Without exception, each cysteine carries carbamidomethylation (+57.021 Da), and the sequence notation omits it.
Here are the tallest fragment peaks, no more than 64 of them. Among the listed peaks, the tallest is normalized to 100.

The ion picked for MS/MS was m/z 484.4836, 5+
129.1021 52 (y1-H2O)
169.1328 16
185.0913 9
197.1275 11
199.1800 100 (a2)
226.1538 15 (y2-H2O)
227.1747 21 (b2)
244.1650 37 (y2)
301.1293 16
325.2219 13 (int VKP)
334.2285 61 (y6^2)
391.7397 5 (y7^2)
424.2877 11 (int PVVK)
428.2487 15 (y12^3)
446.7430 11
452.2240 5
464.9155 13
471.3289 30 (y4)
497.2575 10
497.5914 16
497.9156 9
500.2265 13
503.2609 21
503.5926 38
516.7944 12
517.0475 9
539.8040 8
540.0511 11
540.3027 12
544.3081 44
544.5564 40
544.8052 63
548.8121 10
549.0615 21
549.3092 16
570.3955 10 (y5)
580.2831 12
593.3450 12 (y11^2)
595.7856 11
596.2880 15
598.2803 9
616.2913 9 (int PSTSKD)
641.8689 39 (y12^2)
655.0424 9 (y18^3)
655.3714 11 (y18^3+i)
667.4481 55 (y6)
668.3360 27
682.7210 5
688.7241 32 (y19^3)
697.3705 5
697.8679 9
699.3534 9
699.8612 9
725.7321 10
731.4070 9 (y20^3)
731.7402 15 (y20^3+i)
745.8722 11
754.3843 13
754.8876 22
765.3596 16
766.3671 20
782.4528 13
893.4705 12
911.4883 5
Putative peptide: LIQTMRPPAKPSTSKDPVVKPK, 90%
Modified residues: none
Chemical formula: C108H188N30O30S
Intensity explained: 46%
Backbone bonds with an ion: 10 of 21
Protein: ATP-dependent RNA helicase DHX8 (DHX8, Q14562)
Neutral mass: 2417.382 Da

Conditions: This one is from Homo sapiens. The protease used was trypsin. Precursors were fragmented using HCD.